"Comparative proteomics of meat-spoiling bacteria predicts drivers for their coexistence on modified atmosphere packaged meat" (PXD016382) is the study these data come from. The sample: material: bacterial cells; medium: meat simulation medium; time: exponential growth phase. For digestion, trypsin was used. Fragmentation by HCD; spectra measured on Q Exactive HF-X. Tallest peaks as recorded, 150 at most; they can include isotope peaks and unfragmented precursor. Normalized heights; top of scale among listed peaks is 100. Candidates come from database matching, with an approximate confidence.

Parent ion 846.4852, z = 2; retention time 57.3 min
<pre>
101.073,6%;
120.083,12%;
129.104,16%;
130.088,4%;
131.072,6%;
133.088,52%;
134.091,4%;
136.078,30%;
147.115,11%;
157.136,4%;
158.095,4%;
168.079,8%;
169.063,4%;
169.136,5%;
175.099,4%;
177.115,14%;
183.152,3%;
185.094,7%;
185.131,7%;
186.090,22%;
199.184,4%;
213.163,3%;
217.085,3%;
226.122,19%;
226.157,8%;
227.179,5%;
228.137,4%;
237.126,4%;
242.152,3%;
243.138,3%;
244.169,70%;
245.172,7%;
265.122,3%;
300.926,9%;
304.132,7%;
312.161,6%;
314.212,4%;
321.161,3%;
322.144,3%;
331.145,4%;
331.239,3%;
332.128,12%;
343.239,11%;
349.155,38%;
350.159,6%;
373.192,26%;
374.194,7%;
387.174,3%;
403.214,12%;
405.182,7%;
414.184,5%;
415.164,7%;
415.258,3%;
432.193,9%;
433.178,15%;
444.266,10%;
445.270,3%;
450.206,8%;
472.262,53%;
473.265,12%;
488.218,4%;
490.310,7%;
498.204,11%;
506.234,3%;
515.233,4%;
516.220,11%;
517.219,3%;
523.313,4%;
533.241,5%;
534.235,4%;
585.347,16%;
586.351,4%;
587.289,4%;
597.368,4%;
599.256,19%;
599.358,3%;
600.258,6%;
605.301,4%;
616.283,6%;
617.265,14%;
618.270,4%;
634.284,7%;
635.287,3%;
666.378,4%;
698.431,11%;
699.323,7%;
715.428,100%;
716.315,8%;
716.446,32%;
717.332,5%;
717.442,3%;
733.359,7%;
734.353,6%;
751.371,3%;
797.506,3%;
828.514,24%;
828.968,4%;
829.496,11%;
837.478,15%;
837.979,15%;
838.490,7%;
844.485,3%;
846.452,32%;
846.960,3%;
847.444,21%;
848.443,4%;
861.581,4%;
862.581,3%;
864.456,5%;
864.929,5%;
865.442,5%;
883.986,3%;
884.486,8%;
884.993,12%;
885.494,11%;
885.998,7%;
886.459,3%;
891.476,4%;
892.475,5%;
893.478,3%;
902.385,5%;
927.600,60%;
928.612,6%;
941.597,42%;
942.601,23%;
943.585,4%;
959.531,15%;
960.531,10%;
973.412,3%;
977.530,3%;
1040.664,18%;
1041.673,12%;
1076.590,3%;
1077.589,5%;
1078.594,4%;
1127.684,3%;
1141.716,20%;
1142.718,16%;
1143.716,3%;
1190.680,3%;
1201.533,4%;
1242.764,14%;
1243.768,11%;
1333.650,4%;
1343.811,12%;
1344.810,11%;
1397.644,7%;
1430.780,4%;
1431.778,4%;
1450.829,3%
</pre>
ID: QGYTTTVLIPQFVPK 99%
Modified residues: none
Calculated mass: 1690.9294 Da
Mass error: +15.6 ppm
Intensity explained: 54%
Bond coverage: 12 of 14
Observed mass: 1690.956 Da
Order not shown by the fragments: Q1-G2, P10-Q11
Identified fragments: 715.43 y6 | 244.17 y2 | 472.26 PQFV internal | 941.60 y8 | 349.16 b3 | 136.08 imm(Y) | 373.19 PQF internal | 828.51 y7 | 942.60 y8 M+1 | 186.09 b2 | 1141.72 y10 | 1040.66 y9 | 129.10 y1-H2O | 1142.72 y10 M+1 | 837.98 precursor-H2O 2+ M+1 | 837.48 precursor-H2O 2+ | 959.53 b9-H2O | 433.18 b4-NH3 | 1242.76 y11 | 332.13 b3-NH3 | 1041.67 y9 M+1 | 1343.81 y12 | 120.08 imm(F) | 473.27 PQFV internal M+1 | 343.24 y3 | 147.12 y1 | 1344.81 y12 M+1 | 1243.77 y11 M+1 | 960.53 b9-H2O M+1 | 432.19 b4-H2O | 226.16 y2-H2O | 450.21 b4 | 168.08 b2-H2O | 733.36 b7-H2O | 245.17 y2 M+1 | 304.13 GYT-H2O internal | 490.31 y4 | 374.19 PQF internal M+1 | 350.16 b3 M+1 | 734.35 b7-NH3 | 101.07 a1 | 864.46 b8 | 533.24 b5-H2O | 314.21 TVL internal | 169.06 b2-NH3 | 158.10 a2 | 331.15 b3-H2O | 1430.78 b13-H2O | 1431.78 b13-H2O M+1 | 130.09 y1-NH3 | 322.14 GYT internal | 1143.72 y10 M+2 | 415.26 TTVL internal | 321.16 a3 | 751.37 b7